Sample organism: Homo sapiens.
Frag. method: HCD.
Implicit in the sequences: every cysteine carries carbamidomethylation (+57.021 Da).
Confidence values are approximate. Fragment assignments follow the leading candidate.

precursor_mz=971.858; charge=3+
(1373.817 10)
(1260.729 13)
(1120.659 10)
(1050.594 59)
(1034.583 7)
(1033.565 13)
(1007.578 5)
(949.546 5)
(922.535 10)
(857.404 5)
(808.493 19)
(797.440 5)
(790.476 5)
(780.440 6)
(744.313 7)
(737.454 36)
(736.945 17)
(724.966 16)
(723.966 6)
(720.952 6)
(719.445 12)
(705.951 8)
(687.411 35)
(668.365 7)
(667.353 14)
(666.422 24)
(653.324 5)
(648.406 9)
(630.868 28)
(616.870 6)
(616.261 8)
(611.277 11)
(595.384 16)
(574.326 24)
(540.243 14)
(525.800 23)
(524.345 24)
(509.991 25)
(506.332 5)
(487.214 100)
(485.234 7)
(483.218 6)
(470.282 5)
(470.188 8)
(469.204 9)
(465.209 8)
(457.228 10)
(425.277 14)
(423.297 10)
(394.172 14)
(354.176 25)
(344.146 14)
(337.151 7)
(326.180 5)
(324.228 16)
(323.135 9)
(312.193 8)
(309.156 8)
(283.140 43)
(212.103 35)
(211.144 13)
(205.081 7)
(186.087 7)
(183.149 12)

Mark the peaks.
- internal PL-CO, 183.149
- internal AN, 186.087
- y2, 205.081
- internal PL, 211.144
- internal PN, 212.103
- internal PNA, 283.140
- b3, 312.193
- internal PLL, 324.228
- internal VED, 344.146
- internal PNAA, 354.176
- internal PLLV, 423.297
- b4, 425.277
- internal IVED, 457.228
- y5-H2O, 469.204
- y5-NH3, 470.188
- y5, 487.214
- b5-H2O, 506.332
- b5, 524.345
- b6, 595.384
- y6, 616.261
- b7-H2O, 648.406
- b7, 666.422
- b8-H2O, 719.445
- b8, 737.454
- y8, 744.313
- b9-H2O, 790.476
- b9, 808.493
- y9, 857.404
- b10, 922.535
- b11-NH3, 1033.565
- b11, 1050.594
- b13, 1260.729
- b14, 1373.817

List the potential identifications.
1. TPLLVAAAANQPLIVEDLLNLGAEPNAAD	0.99

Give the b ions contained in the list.
b3, b4, b5, b6, b7, b8, b9, b10, b11, b13 and b14.

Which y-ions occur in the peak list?
y2, y5, y6, y8 and y9.

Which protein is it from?
NF-kappa-B inhibitor delta (NFKBID, Q8NI38), residues 87 to 115.